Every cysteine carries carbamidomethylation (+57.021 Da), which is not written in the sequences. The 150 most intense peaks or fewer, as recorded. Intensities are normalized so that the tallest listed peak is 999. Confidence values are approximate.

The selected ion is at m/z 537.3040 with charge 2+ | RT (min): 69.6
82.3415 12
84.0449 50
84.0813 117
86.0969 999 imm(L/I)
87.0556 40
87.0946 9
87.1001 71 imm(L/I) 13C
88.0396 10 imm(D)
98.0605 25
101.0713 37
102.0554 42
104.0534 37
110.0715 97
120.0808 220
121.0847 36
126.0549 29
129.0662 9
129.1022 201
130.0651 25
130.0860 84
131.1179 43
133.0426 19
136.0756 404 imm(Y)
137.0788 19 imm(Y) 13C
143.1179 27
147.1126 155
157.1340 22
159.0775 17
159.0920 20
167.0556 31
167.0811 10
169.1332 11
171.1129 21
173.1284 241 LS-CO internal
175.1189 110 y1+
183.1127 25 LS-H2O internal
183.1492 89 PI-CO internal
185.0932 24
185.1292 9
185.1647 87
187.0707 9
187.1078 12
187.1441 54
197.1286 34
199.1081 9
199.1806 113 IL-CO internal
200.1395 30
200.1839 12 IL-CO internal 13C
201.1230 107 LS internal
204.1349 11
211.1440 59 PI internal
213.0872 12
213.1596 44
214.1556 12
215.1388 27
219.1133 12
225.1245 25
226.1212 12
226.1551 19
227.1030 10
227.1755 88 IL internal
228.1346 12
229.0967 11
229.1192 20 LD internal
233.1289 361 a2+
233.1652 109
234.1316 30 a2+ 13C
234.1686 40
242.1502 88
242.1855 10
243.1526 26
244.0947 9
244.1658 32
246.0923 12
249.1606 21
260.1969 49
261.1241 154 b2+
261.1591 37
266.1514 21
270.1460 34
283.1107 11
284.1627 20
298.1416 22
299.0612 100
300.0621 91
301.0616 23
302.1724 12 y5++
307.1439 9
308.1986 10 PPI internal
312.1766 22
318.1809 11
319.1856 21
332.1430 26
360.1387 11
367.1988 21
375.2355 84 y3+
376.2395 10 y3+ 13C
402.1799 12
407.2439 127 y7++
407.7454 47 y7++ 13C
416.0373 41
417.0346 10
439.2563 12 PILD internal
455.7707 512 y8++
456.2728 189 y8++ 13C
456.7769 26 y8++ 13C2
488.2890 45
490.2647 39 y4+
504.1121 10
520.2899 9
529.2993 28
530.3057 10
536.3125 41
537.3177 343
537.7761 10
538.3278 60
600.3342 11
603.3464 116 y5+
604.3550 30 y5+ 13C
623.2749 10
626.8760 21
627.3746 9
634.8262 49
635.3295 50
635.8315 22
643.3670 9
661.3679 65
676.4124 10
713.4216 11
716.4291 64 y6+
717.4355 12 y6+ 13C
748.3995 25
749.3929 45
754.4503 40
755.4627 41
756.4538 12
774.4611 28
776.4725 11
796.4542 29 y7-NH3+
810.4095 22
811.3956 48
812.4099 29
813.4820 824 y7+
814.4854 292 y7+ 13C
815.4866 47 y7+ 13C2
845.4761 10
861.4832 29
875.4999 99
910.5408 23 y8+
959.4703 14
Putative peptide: YPPILDLSR [very high]
Modified residues: none
Calculated mass: 1072.5917 Da
Precursor mass error: +1.6 ppm
Bonds covered: 7 of 8
Source protein: 28S ribosomal protein S30, mitochondrial (A0A7M7QQU5)
Taxon: Nasonia vitripennis

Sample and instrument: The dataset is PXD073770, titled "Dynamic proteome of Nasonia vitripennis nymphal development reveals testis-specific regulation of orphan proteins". Organism(s): Nasonia vitripennis. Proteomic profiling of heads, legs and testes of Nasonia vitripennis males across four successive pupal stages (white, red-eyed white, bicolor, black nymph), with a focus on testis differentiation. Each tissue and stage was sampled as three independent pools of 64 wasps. Protein cleavage by trypsin. Measurements were performed with Q Exactive HF as the instrument.